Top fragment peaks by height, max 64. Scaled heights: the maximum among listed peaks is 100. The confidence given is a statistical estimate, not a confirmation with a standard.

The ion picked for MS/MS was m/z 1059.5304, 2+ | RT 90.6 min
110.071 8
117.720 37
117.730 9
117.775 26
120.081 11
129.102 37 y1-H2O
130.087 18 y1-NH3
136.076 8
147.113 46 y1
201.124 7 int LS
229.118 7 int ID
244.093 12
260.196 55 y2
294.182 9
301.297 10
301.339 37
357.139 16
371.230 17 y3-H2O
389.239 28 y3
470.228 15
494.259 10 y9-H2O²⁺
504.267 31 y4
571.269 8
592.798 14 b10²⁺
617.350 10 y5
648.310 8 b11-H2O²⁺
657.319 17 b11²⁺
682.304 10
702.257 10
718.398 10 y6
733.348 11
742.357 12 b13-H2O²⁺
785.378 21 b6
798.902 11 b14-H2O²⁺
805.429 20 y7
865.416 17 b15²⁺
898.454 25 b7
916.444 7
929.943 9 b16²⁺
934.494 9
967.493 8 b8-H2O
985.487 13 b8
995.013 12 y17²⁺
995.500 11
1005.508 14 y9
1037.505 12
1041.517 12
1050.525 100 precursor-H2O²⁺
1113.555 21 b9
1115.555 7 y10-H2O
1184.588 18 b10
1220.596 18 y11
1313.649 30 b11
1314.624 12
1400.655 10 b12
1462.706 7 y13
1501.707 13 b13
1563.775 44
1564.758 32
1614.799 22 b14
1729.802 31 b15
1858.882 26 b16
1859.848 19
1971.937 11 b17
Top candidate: ERLQEELSQAESTIDELK [0.99]
Mass error: -1.2 ppm
Matched intensity: 67%
Bond coverage: 14 of 17
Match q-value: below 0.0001
From protein: Dynactin subunit 1 (Dctn1, O08788)
Species: Mus musculus

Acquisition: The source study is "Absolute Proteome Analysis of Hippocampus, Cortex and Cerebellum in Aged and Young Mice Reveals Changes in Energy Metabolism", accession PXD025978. Source organism: Mus musculus. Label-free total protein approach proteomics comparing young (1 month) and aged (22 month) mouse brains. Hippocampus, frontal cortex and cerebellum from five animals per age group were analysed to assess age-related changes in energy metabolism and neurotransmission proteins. Recorded for this sample: strain: C57BL/10J; extract: SDS lysate, MED FASP LysC and trypsin digest. The peptides come from proteins digested with trypsin. Spectra were recorded on Q Exactive HF using HCD fragmentation.